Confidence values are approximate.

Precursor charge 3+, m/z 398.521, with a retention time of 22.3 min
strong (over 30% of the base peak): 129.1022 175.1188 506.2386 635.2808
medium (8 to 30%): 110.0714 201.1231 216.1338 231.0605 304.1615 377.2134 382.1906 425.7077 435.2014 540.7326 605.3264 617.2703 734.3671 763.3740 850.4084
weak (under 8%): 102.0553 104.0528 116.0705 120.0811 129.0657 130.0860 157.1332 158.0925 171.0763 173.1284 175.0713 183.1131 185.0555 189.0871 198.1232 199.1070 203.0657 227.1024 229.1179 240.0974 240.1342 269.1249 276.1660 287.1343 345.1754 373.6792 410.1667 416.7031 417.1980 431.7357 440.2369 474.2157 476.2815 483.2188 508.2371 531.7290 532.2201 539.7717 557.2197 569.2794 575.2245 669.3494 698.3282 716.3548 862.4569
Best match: IDDSKEAMER, probability 99%
Formula: C47H80N14O20S | Matched intensity: 61% | Bond coverage: 9 of 9 | Protein match: Transformer-2 protein homolog alpha (TRA2A, Q13595) | Protein's organism: Homo sapiens | Residues whose order the peaks leave open: none
Fragment ions: 635.2808 y5 | 506.2386 y4 | 175.1188 y1 | 425.7077 y7++ | 216.1338 int. SK | 540.7326 y9++ | 763.3740 y6 | 435.2014 y3 | 231.0605 int. DD | 617.2703 y5-H2O | 850.4084 y7 | 382.1906 y6++ | 304.1615 y2 | 201.1231 a2 | 185.0555 int. DS-H2O | 483.2188 y8++ | 203.0657 int. DS | 474.2157 y8-H2O++ | 198.1232 int. SK-H2O | 373.6792 y6-NH3++ | 102.0553 imm. E | 287.1343 y2-NH3 | 531.7290 y9-H2O++ | 158.0925 y1-NH3 | 416.7031 y7-H2O++ | 229.1179 b2 | 104.0528 imm. M | 532.2201 y9-NH3++ | 345.1754 int. SKE | 175.0713 int. DS-CO
Probably co-isolated: ISEKEEVTTR (3+), giving 276.1660 y2 | 377.2134 y3 | 476.2815 y4 | 605.3264 y5 | 734.3671 y6 | 862.4569 y7

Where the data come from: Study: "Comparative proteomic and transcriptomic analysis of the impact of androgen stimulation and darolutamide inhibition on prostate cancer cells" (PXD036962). Species: Homo sapiens. Sample conditions: strain: VCaP; material: prostate cancer cell line. The digest was prepared with trypsin. The spectra come from Q Exactive Plus, and fragmentation was by HCD.